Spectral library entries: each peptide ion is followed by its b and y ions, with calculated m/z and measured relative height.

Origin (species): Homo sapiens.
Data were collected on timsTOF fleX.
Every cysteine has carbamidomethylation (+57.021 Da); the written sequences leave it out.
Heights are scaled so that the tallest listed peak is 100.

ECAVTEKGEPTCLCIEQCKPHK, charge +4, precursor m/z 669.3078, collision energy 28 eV
290.081 -> 56 <b2>
361.118 -> 87 <b3>
600.287 -> 98 <y9++>
656.829 -> 80 <y10++>
669.350 -> 90 <y5>
736.844 -> 100 <y11++>
738.329 -> 12 <b13++>
797.409 -> 60 <y6>
818.344 -> 28 <b14++>
835.894 -> 95 <y13++>
926.451 -> 63 <y7>
1004.435 -> 57 <b9>
1039.535 -> 24 <y8>

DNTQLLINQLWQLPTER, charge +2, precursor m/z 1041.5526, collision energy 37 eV
459.183 -> 73 <b4>
502.262 -> 100 <y4>
572.267 -> 47 <b5>
615.346 -> 43 <y5>
685.352 -> 51 <b6>
743.405 -> 74 <y6>
798.436 -> 46 <b7>
912.479 -> 35 <b8>
929.484 -> 8 <y7>
1040.537 -> 35 <b9>
1042.568 -> 91 <y8>
1153.621 -> 29 <b10>
1170.627 -> 42 <y9>
1284.670 -> 23 <y10>
1339.700 -> 52 <b11>
1397.754 -> 33 <y11>
1467.759 -> 22 <b12>
1580.843 -> 10 <b13>

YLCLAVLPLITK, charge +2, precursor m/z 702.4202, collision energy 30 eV
437.185 -> 100 <b3>
550.269 -> 25 <b4>
571.381 -> 46 <y5>
621.307 -> 53 <b5>
684.465 -> 19 <y6>
720.375 -> 41 <b6>
783.534 -> 53 <y7>
833.459 -> 34 <b7>
854.571 -> 43 <y8>
967.655 -> 22 <y9>
1127.686 -> 62 <y10>

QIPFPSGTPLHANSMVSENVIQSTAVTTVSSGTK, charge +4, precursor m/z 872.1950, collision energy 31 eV
392.214 -> 65 <y4>
479.246 -> 99 <y5>
578.314 -> 68 <y6>
690.372 -> 86 <y14++>
780.410 -> 92 <y8>
879.478 -> 49 <y9>
950.515 -> 76 <y10>
1004.483 -> 59 <b19++>
1051.563 -> 24 <y11>
1054.017 -> 97 <b20++>
1110.560 -> 100 <b21++>
1138.595 -> 12 <y12>
1175.621 -> 32 <b11>
1266.654 -> 51 <y13>
1268.629 -> 55 <b24++>

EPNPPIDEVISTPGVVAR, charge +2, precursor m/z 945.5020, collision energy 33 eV
598.367 -> 89 <y6>
648.335 -> 67 <b6>
699.415 -> 100 <y7>
786.447 -> 77 <y8>
998.599 -> 54 <y10>